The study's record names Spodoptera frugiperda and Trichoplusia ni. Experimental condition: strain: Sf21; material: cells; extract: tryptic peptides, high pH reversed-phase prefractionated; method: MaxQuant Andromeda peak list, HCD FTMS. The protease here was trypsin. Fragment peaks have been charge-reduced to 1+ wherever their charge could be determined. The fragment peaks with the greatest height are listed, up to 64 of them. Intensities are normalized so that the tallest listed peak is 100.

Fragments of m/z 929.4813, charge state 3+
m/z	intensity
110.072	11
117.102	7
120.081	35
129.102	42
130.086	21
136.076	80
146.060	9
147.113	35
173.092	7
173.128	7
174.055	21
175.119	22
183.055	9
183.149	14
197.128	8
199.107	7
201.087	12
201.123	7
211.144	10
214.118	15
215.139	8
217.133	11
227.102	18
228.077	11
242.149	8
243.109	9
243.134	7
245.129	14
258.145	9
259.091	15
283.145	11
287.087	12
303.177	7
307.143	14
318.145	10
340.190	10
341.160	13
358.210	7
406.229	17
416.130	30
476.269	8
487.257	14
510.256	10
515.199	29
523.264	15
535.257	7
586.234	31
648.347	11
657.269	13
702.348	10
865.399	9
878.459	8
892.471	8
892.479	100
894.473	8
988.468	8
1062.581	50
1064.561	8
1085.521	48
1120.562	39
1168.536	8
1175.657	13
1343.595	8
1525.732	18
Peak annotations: 120.081 [imm. F] | 129.102 [y1-18] | 130.086 [y1-17] | 136.076 [imm. Y] | 147.113 [y1] | 201.123 [y2-17] | 211.144 [b2-17] | 358.210 [int(IPF)] | 406.229 [y4] | 487.257 [int(PFLE)] | 648.347 [y6] | 878.459 [b8] | 892.479 [y8] | 1062.581 [y10] | 1120.562 [b10] | 1175.657 [y11]
Match: KVVDYTTANQYAEQLGIPFLETSAK
Estimated confidence: very likely, 90%
Modifications: none
Molecular formula: C126H196N30O41
Monoisotopic mass: 2785.4174 Da
Error: +1.7 ppm
Explained intensity: 44%
Order not fixed by the main ion series: K1-A8, N9-Q10, Y11-Q14, G16-I17, P18-F19, L20-E21, T22-A24